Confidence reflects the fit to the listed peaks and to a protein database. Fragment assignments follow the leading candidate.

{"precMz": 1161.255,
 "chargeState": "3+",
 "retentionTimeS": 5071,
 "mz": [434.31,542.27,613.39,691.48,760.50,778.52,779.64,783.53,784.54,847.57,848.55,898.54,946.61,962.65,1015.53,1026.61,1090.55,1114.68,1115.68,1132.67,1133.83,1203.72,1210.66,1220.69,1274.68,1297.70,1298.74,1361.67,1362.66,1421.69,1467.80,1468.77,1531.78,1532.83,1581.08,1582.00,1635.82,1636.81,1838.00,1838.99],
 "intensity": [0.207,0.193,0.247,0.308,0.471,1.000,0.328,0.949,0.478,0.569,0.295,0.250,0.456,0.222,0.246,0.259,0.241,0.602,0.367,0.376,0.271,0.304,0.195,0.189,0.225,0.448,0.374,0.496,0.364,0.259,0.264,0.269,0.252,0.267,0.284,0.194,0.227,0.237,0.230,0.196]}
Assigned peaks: 847.57 -> y7; 962.65 -> y8 +D; 1090.55 -> y9 +Q; 1203.72 -> y10 +L; 1274.68 -> y11 +A; 1361.67 -> y12 +S; 1531.78 -> y14 +GI; 434.31 -> b1 +[+304.2054]-E; 691.48 -> b4 +GSL; 778.52 -> b5 +S; 946.61 -> b7 +PA; 1132.67 -> b9 +SV; 1421.69 -> b12 +SSD; 1635.82 -> b14 +TL; 1838.00 -> b16 +SD; 1581.08 -> b29²⁺; 760.50 -> b5-H2O; 1015.53 -> b8-H2O; 1114.68 -> b9-H2O; 779.64 -> b5 M+1; 848.55 -> y7 M+1; 1115.68 -> b9-H2O M+1; 1133.83 -> b9 M+1; 1362.66 -> y12 M+1; 1532.83 -> y14 M+1; 1636.81 -> b14 M+1; 1838.99 -> b16 M+1
Candidate sequences:
1. [+304.2054]-EGSLSPASVSSDTLSDLGISALQDGLAFHM[+15.9949]R (almost certain, 99%)
Formula: C141[13C]7H241N40[15N]O53S | Monoisotopic mass: 3480.7349 Da

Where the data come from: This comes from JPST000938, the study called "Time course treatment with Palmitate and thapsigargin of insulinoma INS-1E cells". The specimen is from Rattus rattus. Rat INS-1E insulinoma cells were treated with palmitate or thapsigargin over a time course (0, 4, 16, 24 h) in biological duplicate, each set labelled with iTRAQ 8-plex. The study maps the beta-cell proteome response to lipotoxicity and ER stress. Enzyme: trypsin. How were the spectra acquired? On LTQ Orbitrap Velos, using CID. MS2 resolution: low (0.5 m/z tolerance).